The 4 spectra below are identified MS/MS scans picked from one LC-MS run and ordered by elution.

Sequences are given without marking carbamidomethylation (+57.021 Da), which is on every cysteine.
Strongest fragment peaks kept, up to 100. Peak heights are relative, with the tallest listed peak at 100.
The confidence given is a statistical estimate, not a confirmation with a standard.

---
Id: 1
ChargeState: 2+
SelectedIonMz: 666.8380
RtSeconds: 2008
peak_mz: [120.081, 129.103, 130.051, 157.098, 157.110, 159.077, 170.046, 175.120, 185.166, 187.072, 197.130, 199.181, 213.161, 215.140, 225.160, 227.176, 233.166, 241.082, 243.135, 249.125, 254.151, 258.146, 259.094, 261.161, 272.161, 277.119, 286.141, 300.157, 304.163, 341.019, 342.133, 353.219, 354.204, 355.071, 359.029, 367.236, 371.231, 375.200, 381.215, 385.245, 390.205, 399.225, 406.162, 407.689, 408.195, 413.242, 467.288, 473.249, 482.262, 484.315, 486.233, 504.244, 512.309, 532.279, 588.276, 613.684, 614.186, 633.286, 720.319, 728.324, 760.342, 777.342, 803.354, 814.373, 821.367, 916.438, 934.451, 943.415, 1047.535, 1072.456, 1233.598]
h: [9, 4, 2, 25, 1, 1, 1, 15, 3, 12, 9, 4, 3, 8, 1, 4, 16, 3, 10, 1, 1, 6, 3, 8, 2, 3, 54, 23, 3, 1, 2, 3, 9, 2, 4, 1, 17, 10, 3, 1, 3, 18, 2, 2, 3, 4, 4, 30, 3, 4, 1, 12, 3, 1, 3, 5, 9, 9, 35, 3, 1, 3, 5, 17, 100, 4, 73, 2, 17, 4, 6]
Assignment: VGEIITSEEAER (confidence 99%)
Chemical formula: C55H93N15O23
Bond coverage: 11 of 11
Identified fragments: 129.103 a2+, 157.098 b2+, 157.110 y1-H2O+, 159.077 internal-GE-CO, 175.120 y1+, 187.072 internal-GE, 197.130 internal-IT-H2O, 199.181 internal-II-CO, 215.140 internal-IT, 227.176 internal-II, 241.082 internal-EE-H2O, 243.135 internal-EI, 258.146 a3+, 259.094 internal-EE, 286.141 b3+, 300.157 internal-GEI, 304.163 y2+, 371.231 a4+, 375.200 y3+, 381.215 b4-H2O+, 399.225 b4+, 413.242 internal-GEII, 484.315 a5+, 486.233 y4-H2O+, 504.244 y4+, 512.309 b5+, 633.286 y5+, 720.319 y6+, 803.354 y7-H2O+, 821.367 y7+, 916.438 y8-H2O+, 934.451 y8+, 1047.535 y9+, 1233.598 y11+

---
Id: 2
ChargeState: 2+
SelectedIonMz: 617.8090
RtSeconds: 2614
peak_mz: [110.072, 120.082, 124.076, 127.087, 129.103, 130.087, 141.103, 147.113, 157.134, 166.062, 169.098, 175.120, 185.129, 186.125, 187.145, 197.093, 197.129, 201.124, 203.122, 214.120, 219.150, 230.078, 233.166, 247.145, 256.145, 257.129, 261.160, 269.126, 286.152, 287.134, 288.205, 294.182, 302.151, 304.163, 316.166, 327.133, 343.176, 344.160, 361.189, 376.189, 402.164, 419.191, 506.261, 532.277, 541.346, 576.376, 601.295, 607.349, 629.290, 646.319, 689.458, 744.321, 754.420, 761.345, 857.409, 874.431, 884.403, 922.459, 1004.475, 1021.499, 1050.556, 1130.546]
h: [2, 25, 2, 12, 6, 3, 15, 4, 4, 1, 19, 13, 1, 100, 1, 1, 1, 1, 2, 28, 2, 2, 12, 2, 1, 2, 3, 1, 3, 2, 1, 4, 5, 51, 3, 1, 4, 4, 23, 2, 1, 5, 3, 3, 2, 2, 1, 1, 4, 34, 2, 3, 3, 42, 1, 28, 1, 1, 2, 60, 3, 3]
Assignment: NVFIDNLDER (confidence 99%)
Chemical formula: C53H83N15O19
Bond coverage: 8 of 9
Identified fragments: 120.082 Imm-F, 175.120 y1+, 186.125 a2+, 197.093 b2-NH3+, 214.120 b2+, 219.150 internal-VF-CO, 230.078 internal-DN, 233.166 internal-FI-CO, 247.145 internal-VF, 261.160 internal-FI, 286.152 y2-H2O+, 287.134 y2-NH3+, 304.163 y2+, 343.176 b3-H2O+, 344.160 b3-NH3+, 361.189 b3+, 376.189 internal-FID, 402.164 y3-NH3+, 419.191 y3+, 532.277 y4+, 629.290 y5-NH3+, 646.319 y5+, 744.321 y6-NH3+, 761.345 y6+, 857.409 y7-NH3+, 874.431 y7+, 1004.475 y8-NH3+, 1021.499 y8+

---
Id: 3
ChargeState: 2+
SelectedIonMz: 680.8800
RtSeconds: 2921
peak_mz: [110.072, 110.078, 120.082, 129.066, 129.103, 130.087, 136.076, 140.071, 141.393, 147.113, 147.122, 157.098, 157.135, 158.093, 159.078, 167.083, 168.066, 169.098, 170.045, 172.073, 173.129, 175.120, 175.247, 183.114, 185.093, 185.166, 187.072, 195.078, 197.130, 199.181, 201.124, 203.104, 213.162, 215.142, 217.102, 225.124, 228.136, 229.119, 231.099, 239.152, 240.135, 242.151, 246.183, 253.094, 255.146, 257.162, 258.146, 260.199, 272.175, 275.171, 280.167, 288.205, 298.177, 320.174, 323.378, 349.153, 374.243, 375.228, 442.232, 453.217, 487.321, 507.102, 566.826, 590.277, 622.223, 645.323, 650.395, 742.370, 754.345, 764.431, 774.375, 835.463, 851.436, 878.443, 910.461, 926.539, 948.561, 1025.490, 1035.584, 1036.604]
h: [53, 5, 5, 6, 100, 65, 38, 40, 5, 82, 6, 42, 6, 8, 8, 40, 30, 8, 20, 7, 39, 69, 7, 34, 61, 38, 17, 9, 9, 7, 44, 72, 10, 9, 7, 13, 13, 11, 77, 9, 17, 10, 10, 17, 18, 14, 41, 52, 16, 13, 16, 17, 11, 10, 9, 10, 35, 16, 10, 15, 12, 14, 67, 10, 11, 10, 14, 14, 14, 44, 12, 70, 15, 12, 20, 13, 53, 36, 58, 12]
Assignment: LDPSLANYLVQK (confidence 99%)
Chemical formula: C62H101N15O19
Bond coverage: 10 of 11
Identified fragments: 129.103 y1-H2O+, 130.087 y1-NH3+, 136.076 Imm-Y, 147.113 y1+, 201.124 a2+, 229.119 b2+, 257.162 y2-H2O+, 258.146 y2-NH3+, 275.171 y2+, 298.177 a3+, 349.153 internal-ANY, 374.243 y3+, 487.321 y4+, 566.826 y10++, 650.395 y5+, 764.431 y6+, 835.463 y7+, 948.561 y8+, 1035.584 y9+

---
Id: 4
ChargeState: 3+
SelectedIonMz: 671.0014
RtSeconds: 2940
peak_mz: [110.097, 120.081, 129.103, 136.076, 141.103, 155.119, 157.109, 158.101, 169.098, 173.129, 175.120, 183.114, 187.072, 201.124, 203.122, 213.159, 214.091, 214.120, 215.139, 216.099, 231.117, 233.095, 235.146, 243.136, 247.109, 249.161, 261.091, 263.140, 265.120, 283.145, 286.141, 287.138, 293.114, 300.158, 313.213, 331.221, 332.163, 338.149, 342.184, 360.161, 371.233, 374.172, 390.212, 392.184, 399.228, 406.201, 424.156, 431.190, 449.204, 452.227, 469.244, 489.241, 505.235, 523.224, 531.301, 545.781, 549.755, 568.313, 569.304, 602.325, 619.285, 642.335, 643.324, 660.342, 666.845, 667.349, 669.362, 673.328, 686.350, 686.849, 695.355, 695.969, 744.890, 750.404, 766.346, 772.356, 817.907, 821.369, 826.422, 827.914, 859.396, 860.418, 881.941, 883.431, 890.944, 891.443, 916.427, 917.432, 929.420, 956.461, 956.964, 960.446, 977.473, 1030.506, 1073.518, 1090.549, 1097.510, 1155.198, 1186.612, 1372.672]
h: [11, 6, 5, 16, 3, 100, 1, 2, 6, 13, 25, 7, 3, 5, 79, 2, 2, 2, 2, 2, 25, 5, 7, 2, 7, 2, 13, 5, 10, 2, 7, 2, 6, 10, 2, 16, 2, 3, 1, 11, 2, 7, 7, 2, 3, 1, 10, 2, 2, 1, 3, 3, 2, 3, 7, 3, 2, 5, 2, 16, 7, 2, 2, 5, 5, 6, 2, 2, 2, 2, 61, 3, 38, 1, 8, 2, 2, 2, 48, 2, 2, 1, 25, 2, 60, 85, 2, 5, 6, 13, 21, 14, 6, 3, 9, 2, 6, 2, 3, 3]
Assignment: VMEYVGEIITSEEAERR (confidence 99%)
Chemical formula: C85H139N23O31S
Bond coverage: 13 of 16
Identified fragments: 136.076 Imm-Y, 157.109 y1-H2O+, 175.120 y1+, 187.072 internal-GE, 203.122 a2+, 215.139 internal-IT, 231.117 b2+, 233.095 internal-ME-CO, 235.146 internal-YV-CO, 243.136 internal-EI, 261.091 internal-ME, 263.140 internal-YV, 265.120 internal-EY-CO, 286.141 internal-VGE, 293.114 internal-EY, 300.158 internal-GEI, 313.213 y2-H2O+, 331.221 y2+, 332.163 a3+, 360.161 b3+, 374.172 internal-EYV-H2O, 392.184 internal-EYV, 399.228 internal-VGEI, 424.156 internal-MEY, 449.204 internal-EYVG, 489.241 y8++, 523.224 b4+, 531.301 y4+, 545.781 y9++, 602.325 y10++, 642.335 y5-H2O+, 643.324 y5-NH3+, 660.342 y5+, 666.845 y11++, 667.349 y11++ isotope, 686.350 y12-H2O++, 686.849 y12-NH3++, 695.355 y12++, 744.890 y13++, 772.356 y6-NH3+, 817.907 y14-NH3++, 826.422 y14++, 859.396 y7-NH3+, 881.941 y15-H2O++, 890.944 y15++, 891.443 y15++ isotope, 956.461 y16++, 956.964 y16++ isotope, 960.446 y8-NH3+, 977.473 y8+, 1073.518 y9-NH3+, 1090.549 y9+, 1186.612 y10-NH3+, 1372.672 y12-NH3+

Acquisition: The material is from Homo sapiens. Tandem mass spectra were obtained by HCD.